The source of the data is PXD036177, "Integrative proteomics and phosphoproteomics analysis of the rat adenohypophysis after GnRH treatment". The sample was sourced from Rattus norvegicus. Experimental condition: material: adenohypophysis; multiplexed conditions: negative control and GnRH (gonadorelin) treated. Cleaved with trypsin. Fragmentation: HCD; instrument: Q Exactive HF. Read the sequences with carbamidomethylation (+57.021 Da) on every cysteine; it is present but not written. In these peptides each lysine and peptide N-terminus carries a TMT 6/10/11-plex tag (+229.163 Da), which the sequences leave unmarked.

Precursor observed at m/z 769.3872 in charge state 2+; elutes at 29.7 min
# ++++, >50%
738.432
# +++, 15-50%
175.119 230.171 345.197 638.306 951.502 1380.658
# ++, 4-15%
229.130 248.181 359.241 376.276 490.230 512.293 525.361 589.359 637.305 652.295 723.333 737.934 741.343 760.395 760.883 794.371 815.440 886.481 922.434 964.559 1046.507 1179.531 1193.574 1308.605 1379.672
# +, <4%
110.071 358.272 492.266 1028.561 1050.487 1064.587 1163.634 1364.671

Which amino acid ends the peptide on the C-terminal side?
Arginine (R).

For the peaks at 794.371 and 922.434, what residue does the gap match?
The two peaks differ by 128.063; this matches glutamine (Q), residue mass 128.059.

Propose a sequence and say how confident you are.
{"DFCAAQGAELAR": 0.99}

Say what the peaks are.
175.119 [y1]; 229.130 [y2-NH3]; 230.171 [intact tag]; 345.197 [b1]; 359.241 [y3]; 492.266 [b2]; 652.295 [b3]; 723.333 [b4]; 794.371 [b5]; 815.440 [y8]; 886.481 [y9]; 922.434 [b6]; 1046.507 [y10]; 1050.487 [b8]; 1179.531 [b9]; 1193.574 [y11]

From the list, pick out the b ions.
b1, b2, b3, b4, b5, b6, b8 and b9.

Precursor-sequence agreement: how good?
The expected m/z is 769.3852, making the error +2.7 ppm.